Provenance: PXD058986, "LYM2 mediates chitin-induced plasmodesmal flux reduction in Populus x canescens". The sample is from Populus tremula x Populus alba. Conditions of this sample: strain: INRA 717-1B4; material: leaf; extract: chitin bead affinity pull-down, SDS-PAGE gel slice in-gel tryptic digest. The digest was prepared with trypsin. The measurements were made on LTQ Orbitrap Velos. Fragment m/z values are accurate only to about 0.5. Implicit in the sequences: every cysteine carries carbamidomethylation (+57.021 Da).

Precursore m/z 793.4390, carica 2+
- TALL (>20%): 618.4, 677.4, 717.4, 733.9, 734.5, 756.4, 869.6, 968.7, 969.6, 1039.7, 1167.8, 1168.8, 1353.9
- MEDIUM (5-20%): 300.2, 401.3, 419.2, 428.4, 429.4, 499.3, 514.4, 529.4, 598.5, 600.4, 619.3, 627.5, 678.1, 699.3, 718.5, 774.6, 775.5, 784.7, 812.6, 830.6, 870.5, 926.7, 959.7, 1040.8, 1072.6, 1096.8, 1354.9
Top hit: ITGEILEIVAGADALT
Match probability: 99%
Mods: none | Theoretical neutral mass: 1584.8611 Da | Precursor error: +1.5 ppm | Matched intensity: 75% | Bond coverage: 10 of 15 | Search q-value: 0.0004 | Neutral mass: 1584.863 Da
Interpreted peaks: 419.2 y4, 618.4 y7, 717.4 y8, 830.6 y9, 959.7 y10, 1072.6 y11, 401.3 b4, 514.4 b5, 627.5 b6, 756.4 b7, 869.6 b8, 968.7 b9, 1039.7 b10, 1096.8 b11, 1167.8 b12, 1353.9 b14, 529.4 y6-H2O, 600.4 y7-H2O, 812.6 y9-H2O, 784.7 precursor-H2O++, 619.3 y7 iso1, 718.5 y8 iso1, 870.5 b8 iso1, 969.6 b9 iso1, 1040.8 b10 iso1, 1168.8 b12 iso1, 1354.9 b14 iso1